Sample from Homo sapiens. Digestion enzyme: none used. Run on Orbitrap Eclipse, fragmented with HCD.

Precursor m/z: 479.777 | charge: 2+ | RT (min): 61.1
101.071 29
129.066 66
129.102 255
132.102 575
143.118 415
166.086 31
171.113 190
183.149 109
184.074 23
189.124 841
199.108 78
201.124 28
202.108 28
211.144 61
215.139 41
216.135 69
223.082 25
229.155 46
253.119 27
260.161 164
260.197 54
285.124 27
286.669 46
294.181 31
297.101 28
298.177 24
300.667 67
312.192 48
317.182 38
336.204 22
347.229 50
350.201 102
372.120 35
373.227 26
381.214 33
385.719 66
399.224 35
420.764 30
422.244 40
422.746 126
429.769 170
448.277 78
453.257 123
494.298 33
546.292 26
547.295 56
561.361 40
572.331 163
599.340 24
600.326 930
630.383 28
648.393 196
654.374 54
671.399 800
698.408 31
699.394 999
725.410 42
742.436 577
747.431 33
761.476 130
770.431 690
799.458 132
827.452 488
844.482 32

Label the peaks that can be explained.
m/z 132.10: y1
m/z 189.12: y2
m/z 260.16: y3
m/z 453.26: b5
m/z 600.33: b6
m/z 300.67: b6++
m/z 699.39: b7
m/z 350.20: b7++
m/z 770.43: b8
m/z 385.72: b8++
m/z 827.45: b9
m/z 171.11: y2-H2O
m/z 572.33: a6
m/z 671.40: a7
m/z 742.44: a8
m/z 799.46: a9
m/z 101.07: internal AG-CO
m/z 129.07: internal AG

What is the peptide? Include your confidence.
{"RPAAGFVAGL": 0.99}

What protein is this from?
Monocarboxylate transporter 4 (SLC16A3, O15427), residues 278 to 287.

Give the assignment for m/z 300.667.
It is b6++ at m/z 300.667: the first 6 residues (RPAAGF), charge 2+.

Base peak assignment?
mz=699.394; ion=b7; description=the first 7 residues (RPAAGFV), charge 1+

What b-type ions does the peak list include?
b5, b6, b7, b8 and b9.